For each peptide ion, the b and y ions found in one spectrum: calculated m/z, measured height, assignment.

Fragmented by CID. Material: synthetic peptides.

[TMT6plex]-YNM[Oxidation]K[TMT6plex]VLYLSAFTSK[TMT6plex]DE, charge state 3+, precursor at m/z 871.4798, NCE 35
• 555.823	17 "b5++"
• 612.365	42 "b6++"
• 620.345	17 "y3"
• 693.896	92 "b7++"
• 695.359	8 "y10++"
• 707.377	50 "y4"
• 750.438	67 "b8++"
• 793.954	42 "b9++"
• 801.435	100 "y12++"
• 808.425	75 "y5"
• 829.473	33 "b10++"
• 903.007	58 "b11++"
• 953.531	42 "b12++"
• 955.493	83 "y6"
• 1026.531	50 "y7"
• 1110.638	17 "b5"
• 1113.562	92 "y8"
• 1226.647	42 "y9"
• 1389.710	25 "y10"
• 1502.794	8 "y11"

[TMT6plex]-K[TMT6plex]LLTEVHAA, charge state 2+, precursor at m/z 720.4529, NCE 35
• 298.151	5 "y3"
• 397.219	2 "y4"
• 457.826	2 "b4++"
• 522.347	25 "b5++"
• 571.881	47 "b6++"
• 587.428	3 "b1"
• 627.310	11 "y6"
• 640.411	100 "b7++"
• 675.929	73 "b8++"
• 700.512	2 "b2"
• 813.596	3 "b3"
• 853.478	1 "y8"
• 914.644	2 "b4"
• 1043.687	13 "b5"
• 1142.755	25 "b6"

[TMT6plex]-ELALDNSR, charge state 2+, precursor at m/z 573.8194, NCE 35
• 175.119	4 "y1"
• 262.151	2 "y2"
• 359.213	25 "b1"
• 376.194	83 "y3"
• 472.297	11 "b2"
• 491.221	4 "y4"
• 543.334	23 "b3"
• 604.305	4 "y5"
• 656.418	17 "b4"
• 675.342	9 "y6"
• 771.445	100 "b5"
• 788.426	19 "y7"
• 885.488	7 "b6"
• 972.520	9 "b7"

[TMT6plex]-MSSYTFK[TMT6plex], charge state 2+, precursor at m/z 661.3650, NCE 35
• 361.211	44 "b1"
• 376.276	85 "y1"
• 394.231	21 "y4++"
• 448.243	29 "b2"
• 523.344	42 "y2"
• 535.275	26 "b3"
• 624.392	51 "y3"
• 698.338	31 "b4"
• 787.455	39 "y4"
• 799.386	35 "b5"
• 874.487	46 "y5"
• 946.454	39 "b6"
• 961.519	100 "y6"

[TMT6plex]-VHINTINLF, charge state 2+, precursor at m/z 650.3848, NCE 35
• 279.170	3 "y2"
• 329.239	7 "b1"
• 347.216	3 "b4++"
• 393.213	3 "y3"
• 397.740	6 "b5++"
• 454.282	7 "b6++"
• 466.298	3 "b2"
• 506.297	1 "y4"
• 511.303	100 "b7++"
• 567.845	76 "b8++"
• 579.382	5 "b3"
• 607.345	33 "y5"
• 693.424	4 "b4"
• 794.472	4 "b5"
• 907.556	19 "b6"
• 1021.599	3 "b7"

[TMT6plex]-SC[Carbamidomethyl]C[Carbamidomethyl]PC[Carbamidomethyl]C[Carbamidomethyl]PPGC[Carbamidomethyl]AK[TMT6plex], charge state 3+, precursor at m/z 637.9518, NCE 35
• 304.175	1 "y3++"
• 317.202	1 "b1"
• 376.276	12 "y1"
• 381.212	2 "y5++"
• 429.739	100 "y6++"
• 447.313	15 "y2"
• 477.233	8 "b2"
• 509.754	12 "y7++"
• 589.770	2 "y8++"
• 607.344	17 "y3"
• 664.365	4 "y4"
• 718.311	2 "y10++"
• 734.316	1 "b4"
• 761.418	11 "y5"
• 798.327	2 "y11++"
• 858.471	33 "y6"
• 894.347	7 "b5"
• 1018.501	3 "y7"
• 1054.378	37 "b6"

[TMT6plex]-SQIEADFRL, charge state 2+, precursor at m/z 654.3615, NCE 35
• 317.202	1 "b1"
• 435.271	80 "y3"
• 445.261	3 "b2"
• 558.345	3 "b3"
• 588.814	11 "b8++"
• 621.336	4 "y5"
• 687.387	7 "b4"
• 750.378	1 "y6"
• 758.425	3 "b5"
• 863.462	1 "y7"
• 873.452	100 "b6"
• 991.521	1 "y8"
• 1020.520	1 "b7"

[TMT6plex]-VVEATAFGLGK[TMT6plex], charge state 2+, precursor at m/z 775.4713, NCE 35
• 329.239	57 "b1"
• 376.276	16 "y1"
• 428.307	41 "b2"
• 433.297	61 "y2"
• 546.381	27 "y3"
• 557.350	100 "b3"
• 603.403	89 "y4"
• 628.387	56 "b4"
• 729.434	64 "b5"
• 750.471	95 "y5"
• 800.472	58 "b6"
• 821.508	62 "y6"
• 922.556	70 "y7"
• 947.540	57 "b7"
• 993.593	79 "y8"
• 1004.561	36 "b8"
• 1117.646	31 "b9"
• 1122.636	62 "y9"
• 1174.667	10 "b10"
• 1221.704	90 "y10"

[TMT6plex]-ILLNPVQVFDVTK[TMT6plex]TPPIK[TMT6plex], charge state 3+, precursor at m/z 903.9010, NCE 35
• 342.236	2 "y4++"
• 343.254	10 "b1"
• 376.276	9 "y1"
• 456.338	15 "b2"
• 489.360	2 "y2"
• 569.422	15 "b3"
• 571.389	5 "y6++"
• 586.413	10 "y3"
• 621.913	4 "y7++"
• 671.447	26 "y8++"
• 683.465	100 "y4"
• 728.961	5 "y9++"
• 780.518	3 "b5"
• 784.513	19 "y5"
• 802.495	4 "y10++"
• 852.029	7 "y11++"
• 879.586	5 "b6"
• 916.058	3 "y12++"
• 963.595	14 "b13++"
• 965.593	3 "y13++"
• 1007.645	6 "b7"
• 1014.119	47 "y14++"
• 1062.645	4 "b15++"
• 1071.140	24 "y15++"
• 1106.714	6 "b8"
• 1127.682	13 "y16++"
• 1141.771	4 "y6"
• 1167.714	6 "b17++"
• 1184.224	21 "y17++"
• 1242.819	7 "y7"
• 1253.782	2 "b9"
• 1341.887	2 "y8"
• 1368.809	13 "b10"
• 1456.914	2 "y9"
• 1467.877	2 "b11"
• 1568.925	1 "b12"
• 1603.982	2 "y10"

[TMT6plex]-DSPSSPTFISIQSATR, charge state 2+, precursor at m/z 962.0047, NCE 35
• 345.197	2 "b1"
• 347.204	3 "y3"
• 432.229	3 "b2"
• 434.236	4 "y4"
• 511.785	3 "y9++"
• 529.282	3 "b3"
• 616.314	3 "b4"
• 746.394	5 "y14++"
• 789.910	4 "y15++"
• 800.399	1 "b6"
• 1022.563	18 "y9"
• 1048.515	31 "b8"
• 1123.611	8 "y10"
• 1161.599	41 "b9"
• 1220.663	100 "y11"
• 1248.631	15 "b10"
• 1307.695	26 "y12"
• 1361.715	12 "b11"
• 1394.727	13 "y13"
• 1489.774	18 "b12"
• 1491.780	96 "y14"
• 1576.806	4 "b13"
• 1578.812	80 "y15"
• 1647.843	4 "b14"
• 1748.890	14 "b15"

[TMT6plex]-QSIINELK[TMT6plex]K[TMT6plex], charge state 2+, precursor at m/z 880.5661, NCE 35
• 358.229	30 "b1"
• 376.276	54 "y1"
• 445.261	49 "b2"
• 545.355	16 "y5++"
• 558.345	62 "b3"
• 601.897	8 "y6++"
• 658.439	14 "y7++"
• 671.429	54 "b4"
• 692.932	65 "b8++"
• 701.955	59 "y8++"
• 733.534	59 "y2"
• 785.472	24 "b5"
• 846.618	92 "y3"
• 914.514	68 "b6"
• 975.660	27 "y4"
• 1027.599	35 "b7"
• 1089.703	86 "y5"
• 1202.787	100 "y6"
• 1315.871	22 "y7"
• 1384.856	70 "b8"
• 1402.903	78 "y8"

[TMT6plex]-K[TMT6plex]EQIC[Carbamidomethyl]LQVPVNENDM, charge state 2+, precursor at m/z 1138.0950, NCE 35
• 587.428	3 "b1"
• 622.214	3 "y5"
• 679.897	17 "b7++"
• 716.471	4 "b2"
• 721.282	1 "y6"
• 729.431	15 "b8++"
• 777.958	1 "b9++"
• 818.335	44 "y7"
• 827.492	7 "b10++"
• 844.529	6 "b3"
• 884.513	5 "b11++"
• 917.403	9 "y8"
• 949.034	10 "b12++"
• 957.613	10 "b4"
• 1006.056	7 "b13++"
• 1045.462	3 "y9"
• 1063.569	36 "b14++"
• 1117.644	6 "b5"
• 1230.728	10 "b6"
• 1358.787	37 "b7"
• 1457.855	100 "b8"
• 1653.976	5 "b10"

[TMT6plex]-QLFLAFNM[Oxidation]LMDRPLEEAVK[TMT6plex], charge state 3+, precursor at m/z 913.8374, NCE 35
• 358.229	25 "b1"
• 376.276	25 "y1"
• 471.313	25 "b2"
• 546.381	25 "y3"
• 585.856	100 "y8++"
• 618.381	50 "b3"
• 675.424	25 "y4"
• 731.465	25 "b4"
• 802.502	25 "b5"
• 863.455	25 "b12++"
• 1014.603	50 "y7"
• 1061.566	25 "y16++"
• 1135.100	25 "y17++"
• 1191.642	50 "y18++"